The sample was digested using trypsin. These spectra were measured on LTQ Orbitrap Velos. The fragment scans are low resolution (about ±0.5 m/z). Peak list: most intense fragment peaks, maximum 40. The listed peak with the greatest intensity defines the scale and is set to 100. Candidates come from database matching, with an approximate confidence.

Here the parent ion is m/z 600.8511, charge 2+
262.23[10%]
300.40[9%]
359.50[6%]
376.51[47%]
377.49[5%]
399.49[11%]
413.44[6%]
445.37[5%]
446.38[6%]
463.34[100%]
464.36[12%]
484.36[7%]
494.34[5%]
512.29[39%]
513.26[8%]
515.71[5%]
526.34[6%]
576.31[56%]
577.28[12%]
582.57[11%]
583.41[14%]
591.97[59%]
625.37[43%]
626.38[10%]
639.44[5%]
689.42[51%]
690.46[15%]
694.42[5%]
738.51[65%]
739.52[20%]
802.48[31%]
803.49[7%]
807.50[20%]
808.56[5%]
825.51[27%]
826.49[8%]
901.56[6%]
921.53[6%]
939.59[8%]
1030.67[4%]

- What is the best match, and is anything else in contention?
  VAEVLILSNSR, 99%

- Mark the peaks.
  262.23 y2; 445.37 y4-H2O; 446.38 y4-NH3; 463.34 y4; 464.36 y4+i; 484.36 a5; 494.34 b5-H2O; 512.29 b5; 513.26 b5+i; 576.31 y5; 577.28 y5+i; 591.97 precursor-H2O^2; 625.37 b6; 626.38 b6+i; 689.42 y6; 690.46 y6+i; 738.51 b7; 739.52 b7+i; 802.48 y7; 803.49 y7+i; 807.50 b8-H2O; 825.51 b8; 826.49 b8+i; 901.56 y8; 921.53 b9-H2O; 939.59 b9; 1030.67 y9

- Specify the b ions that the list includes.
  b5, b6, b7, b8 and b9.

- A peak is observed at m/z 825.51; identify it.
  The signal at m/z 825.51 is annotated b8: the first 8 residues (VAEVLILS), charge 1+.